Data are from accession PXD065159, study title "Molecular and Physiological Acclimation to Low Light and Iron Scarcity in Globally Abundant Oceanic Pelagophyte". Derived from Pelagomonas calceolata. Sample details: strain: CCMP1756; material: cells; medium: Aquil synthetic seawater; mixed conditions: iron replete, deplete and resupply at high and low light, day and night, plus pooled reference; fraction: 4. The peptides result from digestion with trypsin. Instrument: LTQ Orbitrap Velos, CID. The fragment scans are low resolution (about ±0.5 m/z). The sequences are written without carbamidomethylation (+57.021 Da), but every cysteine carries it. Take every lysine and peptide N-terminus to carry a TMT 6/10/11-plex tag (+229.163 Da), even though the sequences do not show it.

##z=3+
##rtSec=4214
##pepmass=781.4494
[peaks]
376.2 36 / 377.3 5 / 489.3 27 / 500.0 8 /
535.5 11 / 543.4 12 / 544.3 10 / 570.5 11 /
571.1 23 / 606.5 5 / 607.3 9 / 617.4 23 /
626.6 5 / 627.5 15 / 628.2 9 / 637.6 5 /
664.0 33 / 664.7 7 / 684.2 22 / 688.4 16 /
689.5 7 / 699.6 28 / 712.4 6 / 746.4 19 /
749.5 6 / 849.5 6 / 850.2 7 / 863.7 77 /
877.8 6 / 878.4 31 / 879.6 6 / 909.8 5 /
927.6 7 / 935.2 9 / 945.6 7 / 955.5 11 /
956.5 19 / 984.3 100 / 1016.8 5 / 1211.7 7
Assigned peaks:
376.2 → y1 +K
489.3 → y2 +I
617.4 → y3 +Q
688.4 → y4 +A
945.6 → y6 +EQ
746.4 → b5
956.5 → b7 +PL
543.4 → b8^2 +E
607.3 → b9^2 +Q
664.0 → b10^2 +L
699.6 → b11^2 +A
863.7 → b14^2 +EQA
984.3 → b16^2 +QI
377.3 → y1+i
689.5 → y4+i
Candidate: STTLNPLEQLAEQAQIK [near certain]
Mods: only the fixed ones
Elemental formula: C97[13C]8H178N24[15N]2O33
Calculated monoisotopic mass: 2341.3259 Da
Explained intensity: 63%
Source protein: Phospholipid/glycerol acyltransferase domain-containing protein (PECAL_3P20510, A0A8J2SPY9)
Protein positions: 28-44
Neutral mass: 2341.326 Da
Specificity: one end was not made by the enzyme